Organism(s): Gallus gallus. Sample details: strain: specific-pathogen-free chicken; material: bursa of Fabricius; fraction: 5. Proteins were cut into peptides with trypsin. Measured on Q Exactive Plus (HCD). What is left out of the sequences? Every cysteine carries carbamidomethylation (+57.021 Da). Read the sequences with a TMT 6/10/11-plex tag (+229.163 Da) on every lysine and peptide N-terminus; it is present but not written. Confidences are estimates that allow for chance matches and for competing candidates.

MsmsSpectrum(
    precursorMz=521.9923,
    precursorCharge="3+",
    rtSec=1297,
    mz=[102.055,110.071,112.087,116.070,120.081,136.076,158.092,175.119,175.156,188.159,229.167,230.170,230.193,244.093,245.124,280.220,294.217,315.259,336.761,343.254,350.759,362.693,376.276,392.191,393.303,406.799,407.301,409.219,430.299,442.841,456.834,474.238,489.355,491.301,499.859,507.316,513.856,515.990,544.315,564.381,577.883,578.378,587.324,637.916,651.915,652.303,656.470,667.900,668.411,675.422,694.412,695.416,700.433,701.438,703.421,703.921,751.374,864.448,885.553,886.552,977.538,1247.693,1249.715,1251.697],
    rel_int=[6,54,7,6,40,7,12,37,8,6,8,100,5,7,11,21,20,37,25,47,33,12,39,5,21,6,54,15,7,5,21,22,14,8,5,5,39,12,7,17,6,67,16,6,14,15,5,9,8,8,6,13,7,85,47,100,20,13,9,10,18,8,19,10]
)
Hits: {"KLLVNEFSR": 0.99}
Calculated mass: 1562.9550 Da
Precursor error: +0.0 ppm
Bond coverage: 8 of 8
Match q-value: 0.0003
Stretches of unproven order: none
Matched peaks:
y1 +R	175.12
y3 +FS	409.22
y5 +NE	652.30
y6 +V	751.37
y7 +L	864.45
y8 +L	977.54
b1^2 +K	294.22
b2^2 +L	350.76
b3^2 +L	407.30
b4^2 +V	456.83
b5^2 +N	513.86
b6^2 +E	578.38
b7^2 +F	651.92
y1-17	158.09
y2-17	245.12
y3-17	392.19
p-18^3	515.99
immonium E	102.06
immonium R-17	112.09
immonium F	120.08
tag ion	230.17